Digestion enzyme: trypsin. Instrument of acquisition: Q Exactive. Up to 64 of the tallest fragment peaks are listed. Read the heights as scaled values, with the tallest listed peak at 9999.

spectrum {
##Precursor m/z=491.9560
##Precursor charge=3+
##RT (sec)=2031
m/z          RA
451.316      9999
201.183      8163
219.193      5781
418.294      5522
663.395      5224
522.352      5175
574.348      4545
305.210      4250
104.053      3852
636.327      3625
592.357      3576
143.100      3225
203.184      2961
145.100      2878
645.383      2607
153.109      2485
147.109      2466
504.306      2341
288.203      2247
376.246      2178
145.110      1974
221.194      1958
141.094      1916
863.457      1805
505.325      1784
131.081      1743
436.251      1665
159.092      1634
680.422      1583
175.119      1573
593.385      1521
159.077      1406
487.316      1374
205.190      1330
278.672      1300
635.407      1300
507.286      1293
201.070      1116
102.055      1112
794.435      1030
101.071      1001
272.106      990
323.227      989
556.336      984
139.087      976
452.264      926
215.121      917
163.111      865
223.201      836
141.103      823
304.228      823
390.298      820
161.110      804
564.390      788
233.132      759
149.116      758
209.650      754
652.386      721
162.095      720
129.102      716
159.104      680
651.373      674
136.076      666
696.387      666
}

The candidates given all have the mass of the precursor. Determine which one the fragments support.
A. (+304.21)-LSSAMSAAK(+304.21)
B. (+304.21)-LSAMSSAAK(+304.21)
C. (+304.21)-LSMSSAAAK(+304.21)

Best fit: A
Matched b and y ions per candidate: 9 for A, 7 for B and 5 for C.

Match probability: 99%
Ions assigned: 104.053 (Imm-M) | 305.210 (intact tag) | 390.298 (a1) | 418.294 (b1) | 451.316 (y1) | 487.316 (b2-H2O) | 505.325 (b2) | 522.352 (y2) | 574.348 (b3-H2O) | 592.357 (b3) | 593.385 (y3) | 645.383 (b4-H2O) | 663.395 (b4) | 680.422 (y4) | 794.435 (b5) | 863.457 (b6-H2O)